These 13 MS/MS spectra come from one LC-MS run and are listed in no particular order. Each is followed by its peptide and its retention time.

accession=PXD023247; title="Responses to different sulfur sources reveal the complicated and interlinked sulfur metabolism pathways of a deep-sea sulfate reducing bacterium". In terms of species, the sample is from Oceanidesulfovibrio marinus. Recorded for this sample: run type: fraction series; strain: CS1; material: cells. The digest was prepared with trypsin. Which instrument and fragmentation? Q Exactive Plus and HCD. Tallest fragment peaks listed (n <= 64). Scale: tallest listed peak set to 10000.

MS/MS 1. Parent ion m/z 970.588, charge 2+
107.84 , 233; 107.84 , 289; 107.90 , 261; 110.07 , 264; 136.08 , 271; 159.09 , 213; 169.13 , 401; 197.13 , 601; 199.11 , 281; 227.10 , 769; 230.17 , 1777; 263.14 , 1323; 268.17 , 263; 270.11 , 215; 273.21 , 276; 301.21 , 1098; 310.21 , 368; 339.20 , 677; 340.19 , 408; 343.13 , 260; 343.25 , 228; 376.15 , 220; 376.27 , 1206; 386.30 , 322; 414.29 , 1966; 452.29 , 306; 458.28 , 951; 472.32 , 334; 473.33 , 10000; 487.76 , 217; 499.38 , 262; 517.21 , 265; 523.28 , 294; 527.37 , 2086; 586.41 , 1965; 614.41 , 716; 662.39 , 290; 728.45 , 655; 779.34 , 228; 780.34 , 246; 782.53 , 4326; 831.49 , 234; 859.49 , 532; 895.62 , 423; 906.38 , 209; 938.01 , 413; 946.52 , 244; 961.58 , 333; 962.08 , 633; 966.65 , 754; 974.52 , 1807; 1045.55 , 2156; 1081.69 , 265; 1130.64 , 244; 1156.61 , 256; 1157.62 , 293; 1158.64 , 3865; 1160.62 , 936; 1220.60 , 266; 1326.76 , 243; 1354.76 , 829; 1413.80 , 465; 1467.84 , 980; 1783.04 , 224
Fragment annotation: 376.27 y1 | 473.33 y2 | 586.41 y3 | 782.53 y5 | 895.62 y6 | 966.65 y7 | 1326.76 y10 | 1413.80 y11 | 301.21 b1 | 414.29 b2 | 527.37 b3 | 614.41 b4 | 728.45 b5 | 859.49 b6 | 974.52 b7 | 1045.55 b8 | 1158.64 b9 | 1354.76 b11 | 1467.84 b12 | 273.21 a1 | 386.30 a2 | 499.38 a3 | 946.52 a7 | 1130.64 a9 | 961.58 p-H2O++ | 962.08 p-NH3++ | 169.13 int. PV-CO | 197.13 int. PV | 310.21 int. LPV | 230.17 tag ion
Possible peptides:
- [TMT6plex]-ALISNMDALPVLPK[TMT6plex] (99%)
Eluted at 55.1 min

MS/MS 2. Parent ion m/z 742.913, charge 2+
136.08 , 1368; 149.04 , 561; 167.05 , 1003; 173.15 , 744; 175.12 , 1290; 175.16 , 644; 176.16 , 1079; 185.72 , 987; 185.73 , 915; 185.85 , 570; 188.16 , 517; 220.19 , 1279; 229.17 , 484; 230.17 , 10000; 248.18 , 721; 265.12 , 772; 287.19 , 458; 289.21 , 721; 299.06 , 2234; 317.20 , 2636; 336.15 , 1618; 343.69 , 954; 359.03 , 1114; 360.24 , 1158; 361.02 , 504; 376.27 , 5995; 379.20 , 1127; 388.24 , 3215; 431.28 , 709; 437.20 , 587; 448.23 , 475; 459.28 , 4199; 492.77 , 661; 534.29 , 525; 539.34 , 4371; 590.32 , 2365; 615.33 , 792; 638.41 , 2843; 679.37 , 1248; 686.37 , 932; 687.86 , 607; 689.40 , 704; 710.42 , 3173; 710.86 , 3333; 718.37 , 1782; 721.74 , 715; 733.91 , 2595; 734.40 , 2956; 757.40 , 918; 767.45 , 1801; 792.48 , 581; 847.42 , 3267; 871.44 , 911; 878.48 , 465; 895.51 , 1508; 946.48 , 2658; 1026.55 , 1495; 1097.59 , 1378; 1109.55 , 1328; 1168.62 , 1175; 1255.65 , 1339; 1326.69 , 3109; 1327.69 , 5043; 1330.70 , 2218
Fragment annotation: 376.27 y1 | 539.34 y2 | 638.41 y3 | 767.45 y4 | 895.51 y5 | 1026.55 y6 | 1097.59 y7 | 1168.62 y8 | 317.20 b1 | 388.24 b2 | 459.28 b3 | 590.32 b4 | 718.37 b5 | 847.42 b6 | 946.48 b7 | 1109.55 b8 | 878.48 y5-NH3 | 289.21 a1 | 360.24 a2 | 431.28 a3 | 733.91 p-H2O++ | 734.40 p-NH3++ | 136.08 imm(Y) | 230.17 tag ion
Possible peptides:
- [TMT6plex]-SAAMQEVYK[TMT6plex] (99%)
Eluted at 26.1 min

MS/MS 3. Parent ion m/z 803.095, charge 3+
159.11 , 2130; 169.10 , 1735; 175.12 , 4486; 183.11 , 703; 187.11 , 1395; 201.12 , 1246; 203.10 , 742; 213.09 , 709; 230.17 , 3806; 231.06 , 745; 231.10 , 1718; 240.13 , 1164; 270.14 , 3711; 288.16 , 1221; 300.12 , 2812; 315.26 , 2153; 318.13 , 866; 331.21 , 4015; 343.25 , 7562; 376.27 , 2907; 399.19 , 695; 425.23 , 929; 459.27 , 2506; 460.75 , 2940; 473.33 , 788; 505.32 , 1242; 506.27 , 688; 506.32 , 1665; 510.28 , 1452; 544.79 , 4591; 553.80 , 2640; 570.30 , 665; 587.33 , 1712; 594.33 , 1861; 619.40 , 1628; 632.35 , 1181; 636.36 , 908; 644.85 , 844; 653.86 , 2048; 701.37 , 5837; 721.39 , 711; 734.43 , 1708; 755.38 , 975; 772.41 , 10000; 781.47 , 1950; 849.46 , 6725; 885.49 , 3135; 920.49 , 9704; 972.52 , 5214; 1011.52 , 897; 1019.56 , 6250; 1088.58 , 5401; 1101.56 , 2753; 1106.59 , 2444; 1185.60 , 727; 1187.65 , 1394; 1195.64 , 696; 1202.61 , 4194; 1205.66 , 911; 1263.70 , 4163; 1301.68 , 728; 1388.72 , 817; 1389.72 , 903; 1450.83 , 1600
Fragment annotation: 175.12 y1 | 331.21 y3 | 459.27 y4 | 587.33 y5 | 701.37 y6 | 772.41 y7 | 885.49 y8 | 972.52 y9 | 1101.56 y10 | 1202.61 y11 | 1301.68 y12 | 1388.72 y13 | 343.25 b1 | 506.32 b2 | 619.40 b3 | 734.43 b4 | 849.46 b5 | 920.49 b6 | 1019.56 b7 | 1106.59 b8 | 1205.66 b9 | 570.30 y5-NH3 | 755.38 y7-NH3 | 1088.58 b8-H2O | 1187.65 b9-H2O | 315.26 a1 | 159.11 int. VS-CO | 169.10 int. VS-H2O | 183.11 int. VT-H2O | 187.11 int. VS | 201.12 int. VT | 203.10 int. TE-CO | 213.09 int. TE-H2O | 231.06 int. DD | 231.10 int. TE | 270.14 int. SVT-H2O | 288.16 int. SVT | 300.12 int. TES-H2O | 318.13 int. TES | 230.17 tag ion | 1389.72 y13 iso1
Possible peptides:
- [TMT6plex]-LYLDDAVSVTESLANQQGVR (99%)
Eluted at 52.5 min

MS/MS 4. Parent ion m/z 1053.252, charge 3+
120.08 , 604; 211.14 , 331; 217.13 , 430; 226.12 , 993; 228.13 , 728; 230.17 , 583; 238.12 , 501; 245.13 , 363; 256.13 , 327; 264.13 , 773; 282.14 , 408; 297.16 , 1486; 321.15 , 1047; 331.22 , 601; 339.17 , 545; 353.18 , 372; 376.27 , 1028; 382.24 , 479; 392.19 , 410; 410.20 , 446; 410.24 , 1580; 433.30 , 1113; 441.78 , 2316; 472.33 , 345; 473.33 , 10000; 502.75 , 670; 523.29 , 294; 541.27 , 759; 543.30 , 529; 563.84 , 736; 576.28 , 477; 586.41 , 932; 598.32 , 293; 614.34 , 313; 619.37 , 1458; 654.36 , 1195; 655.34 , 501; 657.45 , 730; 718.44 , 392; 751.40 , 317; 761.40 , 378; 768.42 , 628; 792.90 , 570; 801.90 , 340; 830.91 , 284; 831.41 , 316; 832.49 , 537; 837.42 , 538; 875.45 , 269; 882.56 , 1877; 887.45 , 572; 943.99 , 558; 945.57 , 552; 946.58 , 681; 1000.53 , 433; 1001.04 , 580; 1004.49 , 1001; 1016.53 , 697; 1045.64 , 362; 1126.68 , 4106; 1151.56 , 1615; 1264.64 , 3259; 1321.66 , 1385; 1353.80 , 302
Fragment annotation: 376.27 y1 | 473.33 y2 | 586.41 y3 | 657.45 y4 | 882.56 y6 | 441.78 y6++ | 1126.68 y8 | 563.84 y8++ | 1353.80 y10 | 331.22 b1 | 543.30 b3 | 614.34 b4 | 761.40 b5 | 875.45 b6 | 1004.49 b7 | 1151.56 b8 | 1264.64 b9 | 1321.66 b10 | 211.14 int. IP | 217.13 int. PF-CO | 226.12 int. PQ | 228.13 int. IN | 238.12 int. GPT-H2O | 245.13 int. PF | 256.13 int. GPT | 297.16 int. PQA | 410.24 int. PQAI | 598.32 int. PTTAIN | 654.36 int. PFPQAI | 120.08 imm(F) | 230.17 tag ion
Possible peptides:
- [TMT6plex]-TPDAFNEFIGPTTAINIPFPQAIPK[TMT6plex] (99%)
Eluted at 57.1 min

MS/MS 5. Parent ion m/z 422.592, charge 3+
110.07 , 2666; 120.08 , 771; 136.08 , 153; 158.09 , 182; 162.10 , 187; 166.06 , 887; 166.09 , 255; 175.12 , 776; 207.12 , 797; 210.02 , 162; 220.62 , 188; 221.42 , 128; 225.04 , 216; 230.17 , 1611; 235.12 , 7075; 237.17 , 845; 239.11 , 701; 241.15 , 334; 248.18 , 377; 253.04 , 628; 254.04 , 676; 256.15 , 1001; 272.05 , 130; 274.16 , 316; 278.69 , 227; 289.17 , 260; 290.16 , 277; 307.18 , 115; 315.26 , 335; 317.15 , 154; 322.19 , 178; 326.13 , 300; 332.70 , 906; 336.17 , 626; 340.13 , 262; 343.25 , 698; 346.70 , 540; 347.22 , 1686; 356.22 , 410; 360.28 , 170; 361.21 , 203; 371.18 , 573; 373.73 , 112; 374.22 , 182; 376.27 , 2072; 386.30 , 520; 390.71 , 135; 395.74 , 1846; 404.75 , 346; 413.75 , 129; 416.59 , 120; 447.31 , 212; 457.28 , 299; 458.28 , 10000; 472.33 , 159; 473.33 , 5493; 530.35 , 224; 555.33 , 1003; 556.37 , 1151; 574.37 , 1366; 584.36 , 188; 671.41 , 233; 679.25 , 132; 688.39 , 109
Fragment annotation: 376.27 y1 | 473.33 y2 | 237.17 y2++ | 574.37 y3 | 356.22 y4++ | 404.75 y5++ | 343.25 b1 | 458.28 b2 | 555.33 b3 | 346.70 b4++ | 556.37 y3-H2O | 278.69 y3-H2O++ | 347.22 y4-H2O++ | 395.74 y5-H2O++ | 315.26 a1 | 416.59 p-H2O+++ | 207.12 int. PH-CO | 235.12 int. PH | 239.11 int. HT | 336.17 int. PHT | 110.07 imm(H) | 230.17 tag ion
Possible peptides:
- [TMT6plex]-LDPHTPK[TMT6plex] (99%)
Eluted at 18.4 min

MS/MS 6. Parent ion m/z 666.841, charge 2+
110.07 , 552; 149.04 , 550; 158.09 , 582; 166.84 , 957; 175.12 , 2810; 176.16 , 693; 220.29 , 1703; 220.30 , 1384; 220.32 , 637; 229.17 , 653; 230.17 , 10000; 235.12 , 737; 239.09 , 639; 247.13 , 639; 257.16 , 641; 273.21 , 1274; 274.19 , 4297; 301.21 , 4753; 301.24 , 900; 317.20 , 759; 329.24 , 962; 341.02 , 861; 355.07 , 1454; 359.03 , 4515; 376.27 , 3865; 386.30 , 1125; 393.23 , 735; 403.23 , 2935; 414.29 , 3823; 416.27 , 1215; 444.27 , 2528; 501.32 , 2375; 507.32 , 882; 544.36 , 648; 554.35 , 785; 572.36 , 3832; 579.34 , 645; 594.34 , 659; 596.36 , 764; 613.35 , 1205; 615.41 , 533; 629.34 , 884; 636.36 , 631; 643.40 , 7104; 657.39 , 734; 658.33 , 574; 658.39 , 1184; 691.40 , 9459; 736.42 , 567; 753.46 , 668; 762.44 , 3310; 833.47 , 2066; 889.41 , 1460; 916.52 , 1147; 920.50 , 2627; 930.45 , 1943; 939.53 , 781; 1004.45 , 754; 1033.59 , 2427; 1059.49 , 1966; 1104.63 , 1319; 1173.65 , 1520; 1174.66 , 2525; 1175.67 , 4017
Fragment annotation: 175.12 y1 | 274.19 y2 | 403.23 y3 | 889.41 y7 | 1004.45 y8 | 329.24 b1 | 444.27 b2 | 629.34 b4 | 930.45 b6 | 1059.49 b7 | 158.09 y1-NH3 | 257.16 y2-NH3 | 301.24 a1 | 416.27 a2 | 230.17 tag ion
Possible peptides:
- [TMT6plex]-VDNAWDEVR (99%)
Eluted at 28.5 min

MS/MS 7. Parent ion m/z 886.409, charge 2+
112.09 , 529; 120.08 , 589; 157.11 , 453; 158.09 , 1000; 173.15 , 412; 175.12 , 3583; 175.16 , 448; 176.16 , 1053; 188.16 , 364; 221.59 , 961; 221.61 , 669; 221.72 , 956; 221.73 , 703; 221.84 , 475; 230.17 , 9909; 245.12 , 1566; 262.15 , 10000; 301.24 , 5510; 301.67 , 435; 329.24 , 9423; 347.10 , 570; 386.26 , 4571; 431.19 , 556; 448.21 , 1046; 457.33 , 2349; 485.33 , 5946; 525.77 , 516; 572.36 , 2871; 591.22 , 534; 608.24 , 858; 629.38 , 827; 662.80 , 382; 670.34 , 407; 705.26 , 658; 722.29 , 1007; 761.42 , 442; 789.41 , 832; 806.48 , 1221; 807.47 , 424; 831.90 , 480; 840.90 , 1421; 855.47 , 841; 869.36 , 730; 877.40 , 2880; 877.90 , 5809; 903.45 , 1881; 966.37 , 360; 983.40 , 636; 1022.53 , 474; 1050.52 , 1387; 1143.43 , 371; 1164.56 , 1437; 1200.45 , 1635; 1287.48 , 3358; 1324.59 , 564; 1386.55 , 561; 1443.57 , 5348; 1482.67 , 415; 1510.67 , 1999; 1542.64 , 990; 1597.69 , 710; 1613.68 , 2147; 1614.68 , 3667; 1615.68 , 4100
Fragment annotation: 175.12 y1 | 262.15 y2 | 448.21 y4 | 608.24 y5 | 722.29 y6 | 869.36 y7 | 983.40 y8 | 1143.43 y9 | 1200.45 y10 | 1287.48 y11 | 1386.55 y12 | 1443.57 y13 | 329.24 b1 | 386.26 b2 | 485.33 b3 | 572.36 b4 | 629.38 b5 | 789.41 b6 | 903.45 b7 | 1050.52 b8 | 1164.56 b9 | 1324.59 b10 | 1510.67 b12 | 1597.69 b13 | 157.11 y1-H2O | 158.09 y1-NH3 | 245.12 y2-NH3 | 431.19 y4-NH3 | 591.22 y5-NH3 | 705.26 y6-NH3 | 966.37 y8-NH3 | 301.24 a1 | 457.33 a3 | 761.42 a6 | 1022.53 a8 | 1482.67 a12 | 877.40 p-H2O++ | 877.90 p-NH3++ | 347.10 int. C[Carbamidomethyl]GE | 112.09 imm(R-NH3) | 120.08 imm(F) | 230.17 tag ion
Possible peptides:
- [TMT6plex]-VGVSGC[Carbamidomethyl]NFNC[Carbamidomethyl]GESR (99%)
Eluted at 21.1 min

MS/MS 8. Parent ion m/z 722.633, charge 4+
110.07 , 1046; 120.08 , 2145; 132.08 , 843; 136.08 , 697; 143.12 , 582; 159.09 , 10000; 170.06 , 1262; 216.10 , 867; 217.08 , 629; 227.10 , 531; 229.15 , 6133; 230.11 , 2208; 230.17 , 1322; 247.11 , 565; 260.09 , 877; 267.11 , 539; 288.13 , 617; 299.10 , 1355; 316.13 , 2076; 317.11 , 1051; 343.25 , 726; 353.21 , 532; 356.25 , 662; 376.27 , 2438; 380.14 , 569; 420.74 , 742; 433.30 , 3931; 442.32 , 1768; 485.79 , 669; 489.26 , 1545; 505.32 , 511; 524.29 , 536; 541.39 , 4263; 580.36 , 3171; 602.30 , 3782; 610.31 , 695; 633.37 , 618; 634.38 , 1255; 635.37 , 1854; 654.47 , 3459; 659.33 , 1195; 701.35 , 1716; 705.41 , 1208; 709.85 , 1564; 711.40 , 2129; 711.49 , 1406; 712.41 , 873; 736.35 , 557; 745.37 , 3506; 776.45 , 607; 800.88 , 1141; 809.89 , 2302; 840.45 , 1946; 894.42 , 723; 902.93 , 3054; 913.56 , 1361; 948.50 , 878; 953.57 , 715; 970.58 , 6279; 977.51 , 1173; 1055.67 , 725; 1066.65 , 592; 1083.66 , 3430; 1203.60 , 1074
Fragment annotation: 376.27 y1 | 433.30 y2 | 580.36 y3 | 711.40 y4 | 840.45 y5 | 977.51 y6 | 489.26 y6++ | 1203.60 y8 | 602.30 y8++ | 659.33 y9++ | 709.85 y10++ | 745.37 y11++ | 809.89 y12++ | 902.93 y13++ | 343.25 b1 | 442.32 b2 | 541.39 b3 | 654.47 b4 | 913.56 b7 | 970.58 b8 | 1083.66 b9 | 800.88 y12-H2O++ | 894.42 y13-NH3++ | 1055.67 a9 | 227.10 int. PE | 260.09 int. GSD | 267.11 int. EH | 288.13 int. WE-CO | 316.13 int. WE | 317.11 int. GSDG | 110.07 imm(H) | 120.08 imm(F) | 159.09 imm(W) | 230.17 tag ion
Possible peptides:
- [TMT6plex]-LVVIGSDGIWEATNPEHEMFGK[TMT6plex] (99%)
Eluted at 54.2 min

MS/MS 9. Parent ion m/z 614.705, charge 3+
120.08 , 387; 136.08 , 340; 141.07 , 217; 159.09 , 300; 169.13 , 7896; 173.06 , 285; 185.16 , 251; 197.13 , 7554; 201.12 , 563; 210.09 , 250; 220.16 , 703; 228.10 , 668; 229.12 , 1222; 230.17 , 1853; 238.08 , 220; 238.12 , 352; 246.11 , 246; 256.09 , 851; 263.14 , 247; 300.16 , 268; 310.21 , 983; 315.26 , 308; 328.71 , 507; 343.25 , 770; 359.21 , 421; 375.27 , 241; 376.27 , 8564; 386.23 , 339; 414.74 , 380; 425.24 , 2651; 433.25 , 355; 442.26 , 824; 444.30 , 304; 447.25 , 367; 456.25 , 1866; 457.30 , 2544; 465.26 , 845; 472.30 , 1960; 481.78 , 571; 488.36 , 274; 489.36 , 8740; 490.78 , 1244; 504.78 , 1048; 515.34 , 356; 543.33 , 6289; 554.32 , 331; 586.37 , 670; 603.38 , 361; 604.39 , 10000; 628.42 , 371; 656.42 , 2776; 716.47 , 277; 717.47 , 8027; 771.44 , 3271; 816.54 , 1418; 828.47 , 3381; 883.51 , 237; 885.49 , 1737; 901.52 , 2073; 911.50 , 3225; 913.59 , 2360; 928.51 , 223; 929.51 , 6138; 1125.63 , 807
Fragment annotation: 376.27 y1 | 489.36 y2 | 604.39 y3 | 717.47 y4 | 816.54 y5 | 913.59 y6 | 457.30 y6++ | 343.25 b1 | 472.30 b2 | 543.33 b3 | 656.42 b4 | 771.44 b5 | 828.47 b6 | 929.51 b7 | 1125.63 b9 | 586.37 y3-H2O | 911.50 b7-H2O | 315.26 a1 | 444.30 a2 | 515.34 a3 | 628.42 a4 | 901.52 a7 | 169.13 int. PV-CO | 173.06 int. DG | 197.13 int. PV | 201.12 int. LD-CO | 229.12 int. LD | 300.16 int. ALD | 310.21 int. PVI | 425.24 int. PVID | 230.17 tag ion
Possible peptides:
- [TMT6plex]-LEALDGTPVIDIK[TMT6plex] (99%)
Eluted at 51.4 min

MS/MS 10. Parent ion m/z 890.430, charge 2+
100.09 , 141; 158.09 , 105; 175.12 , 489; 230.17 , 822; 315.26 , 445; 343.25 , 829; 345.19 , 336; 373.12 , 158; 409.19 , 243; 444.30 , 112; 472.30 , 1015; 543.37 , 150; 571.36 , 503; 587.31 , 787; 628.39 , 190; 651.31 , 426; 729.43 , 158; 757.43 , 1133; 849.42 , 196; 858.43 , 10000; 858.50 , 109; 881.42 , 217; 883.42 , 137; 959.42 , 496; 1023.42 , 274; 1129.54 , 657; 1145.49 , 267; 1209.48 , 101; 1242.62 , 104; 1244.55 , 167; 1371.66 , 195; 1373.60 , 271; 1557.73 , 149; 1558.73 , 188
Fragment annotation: 175.12 y1 | 409.19 y3 | 651.31 y5 | 1023.42 y8 | 1209.48 y10 | 343.25 b1 | 472.30 b2 | 571.36 b3 | 628.39 b4 | 757.43 b5 | 1129.54 b8 | 1242.62 b9 | 1371.66 b10 | 158.09 y1-NH3 | 345.19 y3-CH4SO | 587.31 y5-CH4SO | 959.42 y8-CH4SO | 1145.49 y10-CH4SO | 1244.55 y11-CH4SO | 1373.60 y12-CH4SO | 315.26 a1 | 444.30 a2 | 543.37 a3 | 729.43 a5 | 858.43 p-CH4SO++ | 881.42 p-H2O++ | 373.12 int. PC[Carbamidomethyl]D | 230.17 tag ion
Possible peptides:
- [TMT6plex]-IEVGEPC[Carbamidomethyl]DIESM[Oxidation]R (99%)
Eluted at 29.9 min

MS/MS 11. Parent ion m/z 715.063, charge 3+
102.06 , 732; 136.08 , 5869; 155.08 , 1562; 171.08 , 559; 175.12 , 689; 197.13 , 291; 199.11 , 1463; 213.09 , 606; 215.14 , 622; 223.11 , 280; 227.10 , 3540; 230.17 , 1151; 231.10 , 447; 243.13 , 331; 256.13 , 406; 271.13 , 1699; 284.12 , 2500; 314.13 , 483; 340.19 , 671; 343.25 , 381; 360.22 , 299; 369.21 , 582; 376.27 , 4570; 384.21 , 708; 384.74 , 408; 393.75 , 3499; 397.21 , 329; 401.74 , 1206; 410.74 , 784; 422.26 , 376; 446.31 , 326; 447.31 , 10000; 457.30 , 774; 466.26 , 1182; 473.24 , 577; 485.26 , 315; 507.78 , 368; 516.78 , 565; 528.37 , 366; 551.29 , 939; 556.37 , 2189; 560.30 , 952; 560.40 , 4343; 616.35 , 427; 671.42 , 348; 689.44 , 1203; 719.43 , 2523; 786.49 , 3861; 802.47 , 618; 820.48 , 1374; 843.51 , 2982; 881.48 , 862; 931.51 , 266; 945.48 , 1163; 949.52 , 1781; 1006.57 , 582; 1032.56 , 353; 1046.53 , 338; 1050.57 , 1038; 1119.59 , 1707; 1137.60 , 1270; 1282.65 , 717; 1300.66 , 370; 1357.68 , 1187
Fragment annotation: 376.27 y1 | 447.31 y2 | 560.40 y3 | 689.44 y4 | 786.49 y5 | 393.75 y5++ | 843.51 y6 | 422.26 y6++ | 1006.57 y7 | 343.25 b1 | 457.30 b2 | 556.37 b3 | 719.43 b4 | 820.48 b5 | 949.52 b6 | 1050.57 b7 | 1137.60 b8 | 1300.66 b9 | 1357.68 b10 | 671.42 y4-H2O | 384.74 y5-H2O++ | 802.47 b5-H2O | 931.51 b6-H2O | 1032.56 b7-H2O | 1119.59 b8-H2O | 1282.65 b9-H2O | 528.37 a3 | 155.08 int. GP | 199.11 int. PE-CO | 213.09 int. TE-H2O | 215.14 int. EI-CO | 227.10 int. PE | 231.10 int. TE | 243.13 int. EI | 284.12 int. GPE | 340.19 int. PEI | 397.21 int. GPEI | 102.06 imm(E) | 136.08 imm(Y) | 230.17 tag ion
Possible peptides:
- [TMT6plex]-LNVYTETSYGPEIAK[TMT6plex] (99%)
Eluted at 41.8 min

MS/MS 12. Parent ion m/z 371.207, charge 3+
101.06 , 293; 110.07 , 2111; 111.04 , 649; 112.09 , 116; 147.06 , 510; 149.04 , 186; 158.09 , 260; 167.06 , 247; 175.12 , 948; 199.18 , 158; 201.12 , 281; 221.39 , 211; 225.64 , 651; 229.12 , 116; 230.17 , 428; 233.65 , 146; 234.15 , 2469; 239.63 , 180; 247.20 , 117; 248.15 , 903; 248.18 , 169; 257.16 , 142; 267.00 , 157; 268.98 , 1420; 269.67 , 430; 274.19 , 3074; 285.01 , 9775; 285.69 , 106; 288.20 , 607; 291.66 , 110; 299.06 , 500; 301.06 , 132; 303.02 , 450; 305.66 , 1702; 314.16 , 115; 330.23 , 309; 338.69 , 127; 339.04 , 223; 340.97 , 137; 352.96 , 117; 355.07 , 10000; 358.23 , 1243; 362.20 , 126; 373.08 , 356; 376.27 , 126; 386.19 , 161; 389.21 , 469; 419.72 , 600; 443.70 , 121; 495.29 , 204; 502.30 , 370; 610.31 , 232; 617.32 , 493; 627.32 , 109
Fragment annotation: 175.12 y1 | 274.19 y2 | 389.21 y3 | 502.30 y4 | 617.32 y5 | 358.23 b1 | 495.29 b2 | 248.15 b2++ | 610.31 b3 | 305.66 b3++ | 362.20 b4++ | 419.72 b5++ | 158.09 y1-NH3 | 257.16 y2-NH3 | 239.63 b2-NH3++ | 330.23 a1 | 110.07 imm(H) | 112.09 imm(R-NH3) | 230.17 tag ion
Possible peptides:
- [TMT6plex]-QHDLDVR (99%)
Eluted at 9.8 min

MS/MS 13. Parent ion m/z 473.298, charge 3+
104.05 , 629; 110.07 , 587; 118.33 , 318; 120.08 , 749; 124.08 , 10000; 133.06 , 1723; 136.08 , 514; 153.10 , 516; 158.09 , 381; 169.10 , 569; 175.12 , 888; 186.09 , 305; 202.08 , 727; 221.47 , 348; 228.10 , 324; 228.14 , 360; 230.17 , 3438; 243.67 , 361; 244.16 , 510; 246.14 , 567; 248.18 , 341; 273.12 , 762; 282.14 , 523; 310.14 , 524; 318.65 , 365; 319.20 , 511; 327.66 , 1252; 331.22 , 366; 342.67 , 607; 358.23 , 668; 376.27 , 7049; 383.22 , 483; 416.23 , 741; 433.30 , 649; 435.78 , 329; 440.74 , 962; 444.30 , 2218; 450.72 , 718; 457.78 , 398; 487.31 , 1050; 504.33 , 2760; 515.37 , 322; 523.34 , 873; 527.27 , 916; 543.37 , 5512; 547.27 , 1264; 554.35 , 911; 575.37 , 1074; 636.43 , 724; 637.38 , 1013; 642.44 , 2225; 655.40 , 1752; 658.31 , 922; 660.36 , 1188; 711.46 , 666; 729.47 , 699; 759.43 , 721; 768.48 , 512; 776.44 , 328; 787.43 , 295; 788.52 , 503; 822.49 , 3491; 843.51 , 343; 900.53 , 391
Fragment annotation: 376.27 y1 | 504.33 y2 | 575.37 y3 | 776.44 y5 | 331.22 b1 | 444.30 b2 | 543.37 b3 | 642.44 b4 | 729.47 b5 | 843.51 b6 | 487.31 y2-NH3 | 244.16 y2-NH3++ | 759.43 y5-NH3 | 711.46 b5-H2O | 515.37 a3 | 273.12 int. SNA | 230.17 tag ion
Possible peptides:
- [TMT6plex]-TLVVSNAQK[TMT6plex] (99%)
Eluted at 26.0 min